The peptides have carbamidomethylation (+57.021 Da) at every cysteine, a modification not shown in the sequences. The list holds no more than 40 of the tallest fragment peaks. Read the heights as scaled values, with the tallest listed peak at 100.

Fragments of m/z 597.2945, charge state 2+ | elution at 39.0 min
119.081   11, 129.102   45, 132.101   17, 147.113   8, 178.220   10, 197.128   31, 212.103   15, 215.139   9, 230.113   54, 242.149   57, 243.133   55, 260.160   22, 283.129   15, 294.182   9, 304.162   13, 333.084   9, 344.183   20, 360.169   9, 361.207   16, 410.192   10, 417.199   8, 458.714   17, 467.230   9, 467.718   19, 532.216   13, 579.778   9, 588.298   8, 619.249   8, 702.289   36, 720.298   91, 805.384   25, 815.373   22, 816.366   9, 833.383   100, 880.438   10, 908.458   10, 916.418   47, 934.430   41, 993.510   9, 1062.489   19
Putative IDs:
  KACGDSTLTQI (firm, 99%)
PTMs: only the fixed ones
Monoisotopic mass: 1192.5758 Da
Matched intensity: 81%
Backbone bonds with an ion: 7 of 10
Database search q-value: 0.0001
Protein match: Guanine nucleotide-binding protein G(I)/G(S)/G(T) subunit beta-2 (GNB2, P62879)
Organism: Homo sapiens
Specificity: one end was not made by the enzyme
Order taken from the database: K1-C3, G4-D5
Peaks accounted for:
119.081   11 (unknown), 129.102   45 (unknown), 132.101   17 (y1), 147.113   8 (unknown), 178.220   10 (unknown), 197.128   31 (internal TL-H2O), 212.103   15 (internal TQ-H2O), 215.139   9 (internal TL), 230.113   54 (internal TQ), 242.149   57 (y2-H2O), 243.133   55 (y2-NH3), 260.160   22 (y2), 283.129   15 (unknown), 294.182   9 (unknown), 304.162   13 (unknown), 333.084   9 (internal CGD), 344.183   20 (y3-NH3), 360.169   9 (b3), 361.207   16 (y3), 410.192   10 (unknown), 417.199   8 (internal DSTL), 458.714   17 (b9-H2O++), 467.230   9 (unknown), 467.718   19 (b9++), 532.216   13 (b5), 579.778   9 (unknown), 588.298   8 (unknown), 619.249   8 (b6), 702.289   36 (b7-H2O), 720.298   91 (b7), 805.384   25 (a8), 815.373   22 (b8-H2O), 816.366   9 (unknown), 833.383   100 (b8), 880.438   10 (unknown), 908.458   10 (unknown), 916.418   47 (b9-H2O), 934.430   41 (b9), 993.510   9 (unknown), 1062.489   19 (b10)

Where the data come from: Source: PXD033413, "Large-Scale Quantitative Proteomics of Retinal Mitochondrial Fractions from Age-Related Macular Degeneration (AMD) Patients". The sample was obtained from Homo sapiens. Digestion protease: trypsin. Spectrometer: Orbitrap Fusion Lumos.